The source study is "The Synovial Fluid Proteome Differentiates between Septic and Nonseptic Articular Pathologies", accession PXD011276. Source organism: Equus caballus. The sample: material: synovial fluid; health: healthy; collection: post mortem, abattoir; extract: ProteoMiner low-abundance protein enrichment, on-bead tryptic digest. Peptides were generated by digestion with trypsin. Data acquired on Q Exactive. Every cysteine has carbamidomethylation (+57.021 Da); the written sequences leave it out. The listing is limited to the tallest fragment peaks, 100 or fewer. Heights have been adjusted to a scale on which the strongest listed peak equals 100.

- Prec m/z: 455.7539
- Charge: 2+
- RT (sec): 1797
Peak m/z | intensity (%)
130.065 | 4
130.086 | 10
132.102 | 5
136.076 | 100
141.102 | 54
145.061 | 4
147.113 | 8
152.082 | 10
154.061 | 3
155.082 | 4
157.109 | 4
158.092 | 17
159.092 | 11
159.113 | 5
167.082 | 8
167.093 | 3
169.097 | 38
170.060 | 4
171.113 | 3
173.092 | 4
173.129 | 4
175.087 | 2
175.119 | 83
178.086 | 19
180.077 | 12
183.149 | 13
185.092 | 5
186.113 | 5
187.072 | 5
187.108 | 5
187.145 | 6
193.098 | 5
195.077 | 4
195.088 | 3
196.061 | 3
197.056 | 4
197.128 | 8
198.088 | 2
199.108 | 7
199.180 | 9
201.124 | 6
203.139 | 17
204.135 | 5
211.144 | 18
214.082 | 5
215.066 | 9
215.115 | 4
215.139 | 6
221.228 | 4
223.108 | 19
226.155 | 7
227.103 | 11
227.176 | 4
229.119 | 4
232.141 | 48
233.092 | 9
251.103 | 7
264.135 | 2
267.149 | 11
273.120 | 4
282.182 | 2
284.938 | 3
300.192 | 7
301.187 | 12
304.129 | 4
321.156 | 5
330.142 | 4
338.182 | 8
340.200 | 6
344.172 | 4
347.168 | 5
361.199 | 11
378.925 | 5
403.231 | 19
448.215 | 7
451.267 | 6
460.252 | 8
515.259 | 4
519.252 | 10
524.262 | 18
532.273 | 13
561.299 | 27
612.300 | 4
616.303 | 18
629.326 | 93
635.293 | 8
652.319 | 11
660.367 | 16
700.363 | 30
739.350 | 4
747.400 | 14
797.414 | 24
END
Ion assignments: 175.119 = y_1 | 403.231 = y_3 | 532.273 = y_4 | 629.326 = y_5 | 700.363 = y_6 | 797.414 = y_7 | 211.144 = b_2 | 282.182 = b_3 | 157.109 = y_1-H2O | 158.092 = y_1-NH3 | 273.120 = y_2-NH3 | 612.300 = y_5-NH3 | 183.149 = a_2
Best candidate: IPAPELDR - near certain, 99%
Explained intensity: 29%
Bond coverage: 6 of 7
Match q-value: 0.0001
Protein's organism: Equus caballus
Neutral mass: 909.493 Da
Order not fixed by the main ion series: L6-D7